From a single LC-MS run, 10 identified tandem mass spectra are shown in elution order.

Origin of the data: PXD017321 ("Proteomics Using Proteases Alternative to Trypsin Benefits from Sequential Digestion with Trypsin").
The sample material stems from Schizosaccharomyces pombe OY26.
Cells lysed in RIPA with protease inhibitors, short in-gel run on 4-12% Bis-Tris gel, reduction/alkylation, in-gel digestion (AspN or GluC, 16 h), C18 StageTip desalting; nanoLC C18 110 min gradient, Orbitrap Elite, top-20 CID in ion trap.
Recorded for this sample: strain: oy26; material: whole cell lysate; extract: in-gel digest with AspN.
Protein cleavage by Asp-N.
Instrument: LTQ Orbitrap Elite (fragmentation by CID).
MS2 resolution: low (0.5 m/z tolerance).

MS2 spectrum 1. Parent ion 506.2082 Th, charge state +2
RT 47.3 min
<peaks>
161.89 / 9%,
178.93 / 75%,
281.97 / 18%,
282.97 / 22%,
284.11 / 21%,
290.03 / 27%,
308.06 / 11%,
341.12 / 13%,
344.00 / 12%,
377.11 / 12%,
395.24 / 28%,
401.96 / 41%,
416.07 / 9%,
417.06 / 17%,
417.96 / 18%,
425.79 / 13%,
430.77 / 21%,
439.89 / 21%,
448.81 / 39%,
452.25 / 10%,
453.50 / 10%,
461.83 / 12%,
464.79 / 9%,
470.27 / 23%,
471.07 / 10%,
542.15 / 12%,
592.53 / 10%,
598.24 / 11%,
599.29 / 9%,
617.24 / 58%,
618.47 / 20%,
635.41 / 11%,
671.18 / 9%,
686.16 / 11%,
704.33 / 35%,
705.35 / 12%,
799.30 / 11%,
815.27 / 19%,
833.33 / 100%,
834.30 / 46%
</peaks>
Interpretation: DPKEFSEC(+57.02)
Estimated confidence: 99%
Mods: carbamidomethylation on C8 | Source protein: Aspartate-semialdehyde dehydrogenase (hom2, P78780) | Precursor neutral mass: 1010.402 Da | Stretches of unproven order: none
Identified fragments: y1 178.93; y2-H2O 290.03; y2 308.06; b3 341.12; y3-H2O 377.11; y3 395.24; y7 2+ 448.81; b4-H2O 452.25; b4 470.27; y4 542.15; b5 617.24; y5 671.18; b6 704.33; b6 isotope 705.35; y6 799.30; b7-H2O 815.27; b7 833.33; b7 isotope 834.30

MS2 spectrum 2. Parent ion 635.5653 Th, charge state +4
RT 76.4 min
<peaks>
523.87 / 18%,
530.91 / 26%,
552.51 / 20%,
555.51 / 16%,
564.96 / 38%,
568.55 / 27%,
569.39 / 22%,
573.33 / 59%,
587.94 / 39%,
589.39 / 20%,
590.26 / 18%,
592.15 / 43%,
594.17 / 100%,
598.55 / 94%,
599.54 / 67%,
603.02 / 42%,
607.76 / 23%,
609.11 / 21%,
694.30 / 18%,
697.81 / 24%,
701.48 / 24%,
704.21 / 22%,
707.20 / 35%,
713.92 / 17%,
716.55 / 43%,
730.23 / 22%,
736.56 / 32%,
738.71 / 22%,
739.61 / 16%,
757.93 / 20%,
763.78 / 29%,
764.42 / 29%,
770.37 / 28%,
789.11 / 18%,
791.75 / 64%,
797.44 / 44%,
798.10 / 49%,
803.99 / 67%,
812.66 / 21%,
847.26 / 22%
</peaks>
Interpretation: DREPDRYLKYASESITGHSTTI
Estimated confidence: 90%
Mods: none | Source protein: Actin-related protein 3 (act2, P32390) | Precursor neutral mass: 2538.232 Da | Stretches of unproven order: D1-E13, S14-I15, T16-H18, S19-I22
Identified fragments: b18 3+ 707.20; y7 716.55; b13 2+ 812.66

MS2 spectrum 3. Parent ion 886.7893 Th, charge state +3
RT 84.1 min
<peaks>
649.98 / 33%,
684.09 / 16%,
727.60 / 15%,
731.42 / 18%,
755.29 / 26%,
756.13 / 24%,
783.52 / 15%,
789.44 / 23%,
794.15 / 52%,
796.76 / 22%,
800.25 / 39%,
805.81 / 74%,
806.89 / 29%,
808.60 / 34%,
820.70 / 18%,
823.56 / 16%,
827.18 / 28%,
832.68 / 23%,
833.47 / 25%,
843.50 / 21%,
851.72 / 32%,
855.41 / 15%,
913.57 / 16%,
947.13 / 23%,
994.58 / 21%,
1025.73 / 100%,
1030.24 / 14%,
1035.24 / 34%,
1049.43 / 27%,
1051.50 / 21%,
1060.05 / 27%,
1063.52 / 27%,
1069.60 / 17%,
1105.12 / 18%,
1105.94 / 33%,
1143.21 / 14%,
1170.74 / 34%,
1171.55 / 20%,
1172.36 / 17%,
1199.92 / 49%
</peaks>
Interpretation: DLRNKELSITKPLTPDNIC(+57.02)MGVGS
Estimated confidence: 90%
Mods: carbamidomethylation on C19 | Source protein: Histidinol-phosphate aminotransferase (his3, P36605) | Precursor neutral mass: 2657.346 Da | Stretches of unproven order: D1-I9, T10-K11, P12-L13, P15-C19, M20-S24
Identified fragments: b11 2+ 649.98; b13 2+ 755.29; b14 2+ 805.81; y10 1049.43; b9-H2O 1051.50; b9 1069.60; b19 2+ 1105.12; b10 or b20 2+ 1170.74

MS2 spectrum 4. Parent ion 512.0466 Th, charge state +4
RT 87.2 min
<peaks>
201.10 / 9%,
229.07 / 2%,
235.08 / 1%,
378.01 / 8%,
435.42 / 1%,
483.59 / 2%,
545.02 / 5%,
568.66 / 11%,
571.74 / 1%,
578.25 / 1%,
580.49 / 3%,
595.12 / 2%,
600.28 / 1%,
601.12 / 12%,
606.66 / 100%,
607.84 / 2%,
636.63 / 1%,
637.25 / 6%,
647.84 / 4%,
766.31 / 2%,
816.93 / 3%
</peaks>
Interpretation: DINATTFKATIDPVAKVLK
Estimated confidence: 90%
Mods: none | Source protein: Ribosome-associated molecular chaperone sks2 (sks2, Q10284) | Precursor neutral mass: 2044.157 Da | Stretches of unproven order: D1-I2, T5-D12, P13-K19
Identified fragments: a2 201.10; b2 229.07; y7 2+ 378.01; y15 3+ 545.02; y16 3+ 568.66; y17 3+ 606.66; b12-H2O 2+ 637.25; y15 2+ 816.93

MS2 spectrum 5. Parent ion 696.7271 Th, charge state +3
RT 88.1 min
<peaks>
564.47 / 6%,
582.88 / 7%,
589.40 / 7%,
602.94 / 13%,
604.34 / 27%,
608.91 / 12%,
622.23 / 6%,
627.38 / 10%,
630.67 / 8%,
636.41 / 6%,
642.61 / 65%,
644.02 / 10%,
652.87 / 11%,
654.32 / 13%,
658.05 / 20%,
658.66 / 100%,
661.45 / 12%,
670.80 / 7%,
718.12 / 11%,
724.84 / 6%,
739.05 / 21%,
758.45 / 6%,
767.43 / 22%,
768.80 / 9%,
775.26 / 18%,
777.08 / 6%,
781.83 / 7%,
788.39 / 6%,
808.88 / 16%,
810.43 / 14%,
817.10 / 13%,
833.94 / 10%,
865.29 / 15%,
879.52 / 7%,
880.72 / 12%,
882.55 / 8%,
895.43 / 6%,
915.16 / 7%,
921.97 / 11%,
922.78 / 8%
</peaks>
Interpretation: DLNLRAGRLAQLLNTRTY
Estimated confidence: 90%
Mods: none | Source protein: Uncharacterized helicase C694.02 (SPAC694.02, Q9P7T8) | Precursor neutral mass: 2087.159 Da | Stretches of unproven order: L2-R5, A6-L12, T15-Y18
Identified fragments: y5 654.32; y17 3+ 658.66; b12 2+ 661.45; b13 2+ 718.12; y13 2+ 739.05; y6 767.43; b14 2+ 775.26; b8-NH3 879.52

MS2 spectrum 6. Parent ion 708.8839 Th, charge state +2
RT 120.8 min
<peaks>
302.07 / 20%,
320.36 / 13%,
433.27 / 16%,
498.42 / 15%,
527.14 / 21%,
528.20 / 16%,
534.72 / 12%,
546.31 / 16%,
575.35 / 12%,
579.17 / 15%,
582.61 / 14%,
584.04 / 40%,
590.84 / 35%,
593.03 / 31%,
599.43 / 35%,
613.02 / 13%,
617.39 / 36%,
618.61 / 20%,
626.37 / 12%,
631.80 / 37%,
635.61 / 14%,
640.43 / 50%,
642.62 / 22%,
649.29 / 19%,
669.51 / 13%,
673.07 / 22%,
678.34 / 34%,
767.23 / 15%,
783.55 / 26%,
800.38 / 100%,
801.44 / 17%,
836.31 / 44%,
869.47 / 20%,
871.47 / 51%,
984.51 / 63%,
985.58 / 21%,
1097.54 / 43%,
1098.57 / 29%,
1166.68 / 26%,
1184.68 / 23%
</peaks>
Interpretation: DKDDNLVALLSLT
Estimated confidence: 99%
Mods: none | Source protein: Inosine-5'-monophosphate dehydrogenase (gua1, O14344) | Precursor neutral mass: 1415.753 Da | Stretches of unproven order: D1-V7, L12-T13
Identified fragments: y3 320.36; y4 433.27; y5 546.31; b11 2+ 593.03; y6 617.39; b7 800.38; b7 isotope 801.44; b8 871.47; b9 984.51; b9 isotope 985.58; b10 1097.54; b10 isotope 1098.57; b11-H2O 1166.68; b11 1184.68

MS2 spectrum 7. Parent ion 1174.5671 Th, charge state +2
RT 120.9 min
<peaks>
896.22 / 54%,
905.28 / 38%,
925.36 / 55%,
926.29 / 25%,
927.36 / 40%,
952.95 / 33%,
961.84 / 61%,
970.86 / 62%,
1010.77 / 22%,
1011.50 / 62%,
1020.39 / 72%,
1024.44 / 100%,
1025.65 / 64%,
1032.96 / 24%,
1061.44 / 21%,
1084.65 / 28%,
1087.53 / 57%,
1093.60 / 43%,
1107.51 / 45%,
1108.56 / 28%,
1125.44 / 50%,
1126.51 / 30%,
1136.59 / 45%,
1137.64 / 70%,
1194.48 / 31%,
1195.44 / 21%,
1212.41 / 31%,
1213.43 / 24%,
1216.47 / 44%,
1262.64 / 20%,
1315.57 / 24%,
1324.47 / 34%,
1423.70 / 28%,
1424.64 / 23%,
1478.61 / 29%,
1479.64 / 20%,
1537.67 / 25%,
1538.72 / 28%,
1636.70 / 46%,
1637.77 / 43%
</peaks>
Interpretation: DANPATHAFVTSPDIVTAMVFSG
Estimated confidence: 99%
Mods: none | Source protein: Aconitate hydratase, mitochondrial (SPAC24C9.06c, O13966) | Precursor neutral mass: 2347.120 Da | Stretches of unproven order: D1-F9, P13-I15, T17-F21, S22-G23
Identified fragments: b9 925.36; b9 isotope 926.29; b10 1024.44; b21 2+ 1093.60; b11 1125.44; b11 isotope 1126.51; y11 1136.59; b12-H2O 1194.48; b12 1212.41; b12 isotope 1213.43; y13 1324.47; y14 1423.70; b15 1537.67; b15 isotope 1538.72; b16 1636.70; b16 isotope 1637.77

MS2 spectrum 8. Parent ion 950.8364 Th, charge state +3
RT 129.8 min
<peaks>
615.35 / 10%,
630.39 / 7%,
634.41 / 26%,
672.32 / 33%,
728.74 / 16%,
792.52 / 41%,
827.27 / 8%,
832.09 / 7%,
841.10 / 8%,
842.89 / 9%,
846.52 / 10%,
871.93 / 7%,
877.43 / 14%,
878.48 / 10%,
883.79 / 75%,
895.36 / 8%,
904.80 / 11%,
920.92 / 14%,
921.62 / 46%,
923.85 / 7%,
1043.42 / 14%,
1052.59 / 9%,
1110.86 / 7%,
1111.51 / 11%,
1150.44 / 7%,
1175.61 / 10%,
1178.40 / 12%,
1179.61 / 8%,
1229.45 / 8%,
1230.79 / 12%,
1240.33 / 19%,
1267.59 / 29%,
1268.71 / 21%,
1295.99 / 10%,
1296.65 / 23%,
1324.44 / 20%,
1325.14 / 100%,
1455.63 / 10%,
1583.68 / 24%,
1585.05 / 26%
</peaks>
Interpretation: DMSEPDRIVGELLQPGGIEALEKIGIA
Estimated confidence: 90%
Mods: none | Source protein: Squalene epoxidase erg1 (erg1, Q9C1W3) | Precursor neutral mass: 2849.487 Da | Stretches of unproven order: D1-V9, G10-E11, G16-L21, K23-I24
Identified fragments: b11 2+ 615.35; y6 630.39; y13 2+ 634.41; b12 2+ 672.32; b13 2+ 728.74; b14 2+ 792.52; b15-H2O 2+ 832.09; b15 2+ 841.10; b25 3+ 883.79; y18 2+ 904.80; b26 3+ 921.62; b9 1043.42; b21 2+ 1111.51; b22 2+ 1175.61; b11 1229.45; b23-H2O 2+ 1230.79; y13 1267.59; y13 isotope 1268.71; b24 2+ 1296.65; b25 2+ 1325.14; b13 1455.63; b14 1583.68

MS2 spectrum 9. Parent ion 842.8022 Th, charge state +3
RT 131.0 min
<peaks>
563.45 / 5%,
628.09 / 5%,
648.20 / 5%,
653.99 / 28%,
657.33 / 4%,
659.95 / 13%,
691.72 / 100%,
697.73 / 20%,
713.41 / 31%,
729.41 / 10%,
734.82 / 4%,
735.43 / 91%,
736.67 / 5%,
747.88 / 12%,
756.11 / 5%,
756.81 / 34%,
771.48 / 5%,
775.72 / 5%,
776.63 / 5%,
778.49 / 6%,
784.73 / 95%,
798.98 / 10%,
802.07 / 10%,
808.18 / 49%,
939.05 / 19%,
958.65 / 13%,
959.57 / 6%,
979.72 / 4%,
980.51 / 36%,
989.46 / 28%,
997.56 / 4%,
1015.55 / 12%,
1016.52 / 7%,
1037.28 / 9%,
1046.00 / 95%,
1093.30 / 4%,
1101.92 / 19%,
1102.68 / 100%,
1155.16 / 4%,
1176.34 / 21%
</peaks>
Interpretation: DSRNALNKLIEGLSGPPLTILFAS
Estimated confidence: 90%
Mods: none | Source protein: Sulfite reductase [NADPH] subunit beta (sir1, Q1K9C2) | Precursor neutral mass: 2525.385 Da | Stretches of unproven order: D1-L6, K8-I10, E11-L13, P16-T19, F22-A23
Identified fragments: b10 2+ 563.45; b6 657.33; b19 3+ 659.95; b20 3+ 697.73; b21 3+ 735.43; b14-H2O 2+ or b14-NH3 2+ 747.88; b14 2+ 756.81; b7 771.48; b23 3+ 808.18; y9 958.65; y9 isotope 959.57; b19 2+ 989.46; y10-H2O 997.56; y10 1015.55; y10 isotope 1016.52; b20 2+ 1046.00; b21-H2O 2+ 1093.30; y11 1102.68

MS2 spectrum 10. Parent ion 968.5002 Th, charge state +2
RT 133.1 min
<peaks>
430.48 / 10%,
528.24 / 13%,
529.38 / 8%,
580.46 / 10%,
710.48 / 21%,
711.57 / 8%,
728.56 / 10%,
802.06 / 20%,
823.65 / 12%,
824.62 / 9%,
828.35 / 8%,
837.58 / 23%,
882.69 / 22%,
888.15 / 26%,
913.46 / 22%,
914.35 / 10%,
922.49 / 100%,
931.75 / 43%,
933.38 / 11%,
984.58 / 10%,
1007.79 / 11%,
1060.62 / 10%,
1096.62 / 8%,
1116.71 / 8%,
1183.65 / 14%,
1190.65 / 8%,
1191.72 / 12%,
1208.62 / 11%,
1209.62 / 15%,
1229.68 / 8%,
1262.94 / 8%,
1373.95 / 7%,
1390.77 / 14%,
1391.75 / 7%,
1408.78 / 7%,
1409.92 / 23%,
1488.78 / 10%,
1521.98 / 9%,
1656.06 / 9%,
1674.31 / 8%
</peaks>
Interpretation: DVSLLSIDNGVFEVLATSG
Estimated confidence: 90%
Mods: none | Source protein: Endoplasmic reticulum chaperone BiP (bip1, P36604) | Precursor neutral mass: 1934.986 Da | Stretches of unproven order: D1-L4, S6-I7, D8-G10, F12-V14, L15-G19
Identified fragments: b5 528.24; b7-H2O 710.48; b7-H2O isotope 711.57; b7 728.56; y8 823.65; y9 922.49; b11-NH3 1096.62; y12-H2O 1190.65; y12 1208.62; y14-H2O 1390.77; y14 1408.78; b14 1488.78; y15 1521.98